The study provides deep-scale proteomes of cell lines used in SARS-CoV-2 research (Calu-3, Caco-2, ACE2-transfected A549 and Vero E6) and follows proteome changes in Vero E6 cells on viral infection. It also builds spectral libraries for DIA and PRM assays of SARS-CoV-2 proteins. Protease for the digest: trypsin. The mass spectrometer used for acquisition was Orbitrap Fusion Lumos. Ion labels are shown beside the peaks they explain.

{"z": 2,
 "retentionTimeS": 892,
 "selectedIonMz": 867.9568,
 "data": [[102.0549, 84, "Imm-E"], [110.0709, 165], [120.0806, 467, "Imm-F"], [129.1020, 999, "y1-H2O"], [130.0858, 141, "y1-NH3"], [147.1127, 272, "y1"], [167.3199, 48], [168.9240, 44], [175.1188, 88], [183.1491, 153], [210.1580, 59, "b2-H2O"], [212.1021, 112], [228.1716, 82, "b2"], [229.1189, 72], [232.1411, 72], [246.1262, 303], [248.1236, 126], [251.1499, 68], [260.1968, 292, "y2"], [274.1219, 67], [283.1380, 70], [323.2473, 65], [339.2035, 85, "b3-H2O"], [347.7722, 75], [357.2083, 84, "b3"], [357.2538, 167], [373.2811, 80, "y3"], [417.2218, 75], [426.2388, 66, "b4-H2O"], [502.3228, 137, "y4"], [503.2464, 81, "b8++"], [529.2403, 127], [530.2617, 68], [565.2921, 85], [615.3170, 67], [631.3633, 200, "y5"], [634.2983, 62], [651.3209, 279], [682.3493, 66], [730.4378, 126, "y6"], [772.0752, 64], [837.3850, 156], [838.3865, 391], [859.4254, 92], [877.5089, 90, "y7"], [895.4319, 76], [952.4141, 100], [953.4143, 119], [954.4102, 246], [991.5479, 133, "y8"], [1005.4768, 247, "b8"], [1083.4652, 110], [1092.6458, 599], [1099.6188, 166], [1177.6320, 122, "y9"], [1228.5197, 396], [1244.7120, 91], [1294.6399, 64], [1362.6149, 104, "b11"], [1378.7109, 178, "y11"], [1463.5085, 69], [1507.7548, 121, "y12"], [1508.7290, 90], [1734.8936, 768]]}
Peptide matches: {"KVESNWNFVEELLK": 0.99}
Mods: none
Formula: C80H123N19O24
Neutral mass: 1733.899 Da
Residues the ladder does not order: K1-V2, S4-N5